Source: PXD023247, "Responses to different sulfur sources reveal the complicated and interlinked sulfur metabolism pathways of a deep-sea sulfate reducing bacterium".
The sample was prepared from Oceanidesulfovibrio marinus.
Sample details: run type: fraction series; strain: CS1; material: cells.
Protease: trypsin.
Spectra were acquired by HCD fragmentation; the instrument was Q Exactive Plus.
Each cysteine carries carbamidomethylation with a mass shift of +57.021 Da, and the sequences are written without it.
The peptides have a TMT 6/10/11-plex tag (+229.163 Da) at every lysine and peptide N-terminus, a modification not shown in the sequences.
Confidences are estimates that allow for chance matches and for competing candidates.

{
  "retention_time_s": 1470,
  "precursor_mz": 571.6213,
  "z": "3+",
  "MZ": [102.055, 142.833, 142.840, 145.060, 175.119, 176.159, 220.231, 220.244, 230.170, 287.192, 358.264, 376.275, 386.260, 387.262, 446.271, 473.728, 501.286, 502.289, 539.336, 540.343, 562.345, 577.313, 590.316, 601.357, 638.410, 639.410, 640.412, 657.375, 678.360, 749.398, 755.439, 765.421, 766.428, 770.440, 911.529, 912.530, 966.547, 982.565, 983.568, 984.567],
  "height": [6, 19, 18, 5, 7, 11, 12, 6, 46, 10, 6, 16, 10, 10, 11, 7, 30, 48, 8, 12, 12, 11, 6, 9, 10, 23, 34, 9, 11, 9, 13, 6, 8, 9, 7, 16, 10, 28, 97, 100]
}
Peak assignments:
- 230.17: intact tag
- 678.36: y6
- 577.31: y5
- 446.27: y4
- 749.40: y7
- 175.12: y1
- 590.32: b3
- 102.06: imm(E)
Call: M[+15.9949]VNSGTEATMSALR
Confidence in the match: very likely
Elemental formula: C66[13C]4H122N19[15N]O25S2; Theoretical neutral mass: 1711.8436 Da; Error: -0.9 ppm; Explained intensity: 15%; Bond coverage: 6 of 13; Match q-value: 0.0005; Organism: Oceanidesulfovibrio marinus